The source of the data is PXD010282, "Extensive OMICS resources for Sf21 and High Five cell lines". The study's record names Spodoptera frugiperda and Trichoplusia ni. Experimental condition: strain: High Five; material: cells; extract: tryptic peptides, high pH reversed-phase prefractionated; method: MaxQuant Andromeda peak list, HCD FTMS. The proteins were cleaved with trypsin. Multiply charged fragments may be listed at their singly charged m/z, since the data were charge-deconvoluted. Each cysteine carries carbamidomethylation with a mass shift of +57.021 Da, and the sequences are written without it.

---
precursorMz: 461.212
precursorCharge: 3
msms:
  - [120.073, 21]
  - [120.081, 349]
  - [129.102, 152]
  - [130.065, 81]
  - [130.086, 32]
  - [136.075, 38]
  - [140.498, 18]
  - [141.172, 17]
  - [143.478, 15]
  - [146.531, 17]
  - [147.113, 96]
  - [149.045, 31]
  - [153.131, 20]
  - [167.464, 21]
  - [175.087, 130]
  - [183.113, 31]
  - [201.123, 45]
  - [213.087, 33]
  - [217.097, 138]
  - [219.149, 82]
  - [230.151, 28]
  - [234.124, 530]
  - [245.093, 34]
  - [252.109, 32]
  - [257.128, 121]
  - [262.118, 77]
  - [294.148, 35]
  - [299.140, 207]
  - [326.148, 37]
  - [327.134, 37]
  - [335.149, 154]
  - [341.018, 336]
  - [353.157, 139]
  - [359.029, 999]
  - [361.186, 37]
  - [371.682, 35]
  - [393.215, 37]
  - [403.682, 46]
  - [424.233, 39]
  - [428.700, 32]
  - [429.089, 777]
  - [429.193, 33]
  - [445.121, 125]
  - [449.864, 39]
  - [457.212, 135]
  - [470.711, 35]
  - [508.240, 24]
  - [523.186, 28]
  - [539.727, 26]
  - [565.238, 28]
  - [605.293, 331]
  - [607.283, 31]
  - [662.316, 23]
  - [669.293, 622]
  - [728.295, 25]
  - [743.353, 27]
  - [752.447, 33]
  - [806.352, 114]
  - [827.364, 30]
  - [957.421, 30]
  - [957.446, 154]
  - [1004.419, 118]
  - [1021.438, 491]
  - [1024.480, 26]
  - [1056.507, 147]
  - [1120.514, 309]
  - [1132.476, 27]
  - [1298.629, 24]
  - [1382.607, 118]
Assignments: 147.11 is y1; 294.15 is y2; 457.21 is y3; 669.29 is y5; 335.15 is y5++; 806.35 is y6; 403.68 is y6++; 1021.44 is y8; 1120.51 is y9; 262.12 is b2; 361.19 is b3; 129.10 is y1-H2O; 130.09 is y1-NH3; 230.15 is y2-CH4SO; 393.22 is y3-CH4SO; 508.24 is y4-CH4SO; 605.29 is y5-CH4SO; 326.15 is y5-H2O++; 371.68 is y6-CH4SO++; 957.45 is y8-CH4SO; 1004.42 is y8-NH3; 1056.51 is y9-CH4SO; 245.09 is b2-NH3; 234.12 is a2; 353.16 is internal TNH; 523.19 is internal PDYM[Oxidation]; 120.08 is imm(F); 136.08 is imm(Y)
Best hit: NFVTNHPDYM[Oxidation]K, probability 0.99
PTMs: oxidation on M10; Calculated mass: 1380.6132 Da; Cleavages seen: 7 of 10; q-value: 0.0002; Stretches of unproven order: N1-F2, T4-N5, P7-D8